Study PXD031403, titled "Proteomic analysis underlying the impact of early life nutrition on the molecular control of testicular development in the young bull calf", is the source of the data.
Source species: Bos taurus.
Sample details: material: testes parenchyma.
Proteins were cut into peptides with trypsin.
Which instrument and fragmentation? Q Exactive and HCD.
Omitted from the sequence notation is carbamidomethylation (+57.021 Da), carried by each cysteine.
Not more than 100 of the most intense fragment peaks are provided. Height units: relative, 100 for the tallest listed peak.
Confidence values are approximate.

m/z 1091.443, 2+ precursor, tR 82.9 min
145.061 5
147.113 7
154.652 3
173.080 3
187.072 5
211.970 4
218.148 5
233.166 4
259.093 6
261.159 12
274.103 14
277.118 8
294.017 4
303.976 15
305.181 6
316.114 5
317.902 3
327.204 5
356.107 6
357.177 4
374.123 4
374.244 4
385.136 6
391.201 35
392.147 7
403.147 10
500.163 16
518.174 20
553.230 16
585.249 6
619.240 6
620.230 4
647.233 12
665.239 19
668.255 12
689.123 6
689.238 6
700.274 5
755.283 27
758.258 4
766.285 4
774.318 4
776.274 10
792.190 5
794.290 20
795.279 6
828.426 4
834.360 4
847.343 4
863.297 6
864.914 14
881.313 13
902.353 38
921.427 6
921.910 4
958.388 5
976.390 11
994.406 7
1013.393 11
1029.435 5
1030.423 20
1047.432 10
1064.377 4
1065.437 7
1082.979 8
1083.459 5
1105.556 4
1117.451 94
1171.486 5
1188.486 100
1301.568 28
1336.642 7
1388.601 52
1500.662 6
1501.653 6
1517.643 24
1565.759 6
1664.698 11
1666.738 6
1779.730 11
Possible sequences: not identified
Observed mass: 2180.871 Da